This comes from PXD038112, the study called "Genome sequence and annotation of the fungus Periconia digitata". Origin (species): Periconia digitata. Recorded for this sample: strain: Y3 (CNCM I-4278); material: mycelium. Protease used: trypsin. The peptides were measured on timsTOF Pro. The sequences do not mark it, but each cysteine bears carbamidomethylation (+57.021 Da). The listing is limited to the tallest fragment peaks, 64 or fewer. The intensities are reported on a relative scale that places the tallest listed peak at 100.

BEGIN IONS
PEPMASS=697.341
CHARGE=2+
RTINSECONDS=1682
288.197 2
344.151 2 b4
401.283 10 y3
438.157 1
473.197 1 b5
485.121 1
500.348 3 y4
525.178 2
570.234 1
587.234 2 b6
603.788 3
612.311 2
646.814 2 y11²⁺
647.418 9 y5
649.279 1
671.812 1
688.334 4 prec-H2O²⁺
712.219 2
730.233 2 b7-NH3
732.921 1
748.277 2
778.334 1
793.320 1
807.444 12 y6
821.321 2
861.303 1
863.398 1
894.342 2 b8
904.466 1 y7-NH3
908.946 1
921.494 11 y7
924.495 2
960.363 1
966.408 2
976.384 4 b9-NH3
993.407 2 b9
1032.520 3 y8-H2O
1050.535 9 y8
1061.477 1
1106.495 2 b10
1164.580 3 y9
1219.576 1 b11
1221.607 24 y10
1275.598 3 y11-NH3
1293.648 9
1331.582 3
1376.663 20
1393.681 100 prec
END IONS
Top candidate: TAGNENCFVILR
Confidence in the match: 99%
Runners-up: n/a
Modifications: only the fixed ones
Molecular formula: C59H96N18O19S
Calculated monoisotopic mass: 1392.6820 Da
Share of listed intensity explained: 77%
Bond coverage: 11 of 11
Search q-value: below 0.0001
From protein: Phospho-2-dehydro-3-deoxyheptonate aldolase (PDIGIT_LOCUS13670, A0A9W4URG3)
Position in protein: 239-250
Measured neutral mass: 1392.667 Da